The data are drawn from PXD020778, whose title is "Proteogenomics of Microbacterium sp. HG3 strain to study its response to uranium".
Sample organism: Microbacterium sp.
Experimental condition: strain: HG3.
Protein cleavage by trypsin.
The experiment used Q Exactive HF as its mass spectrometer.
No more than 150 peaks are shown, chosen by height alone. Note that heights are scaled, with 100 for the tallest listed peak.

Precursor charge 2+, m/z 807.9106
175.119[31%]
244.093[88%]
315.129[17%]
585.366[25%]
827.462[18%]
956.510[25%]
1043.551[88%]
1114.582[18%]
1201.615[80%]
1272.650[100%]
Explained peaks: 175.119 y1+; 244.093 b3+; 585.366 y5+; 827.462 y7+; 956.510 y8+; 1043.551 y9+; 1114.582 y10+; 1201.615 y11+; 1272.650 y12+
Call: GADVASASEQNPVTLR
ID confidence: near certain
Other possibilities: nothing close
Chemical formula: C66H111N21O26
Intensity explained: 97%
Bond coverage: 9 of 15
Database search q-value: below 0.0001
Precursor neutral mass: 1613.807 Da
Order not fixed by the main ion series: G1-D3, Q10-N11, P12-L15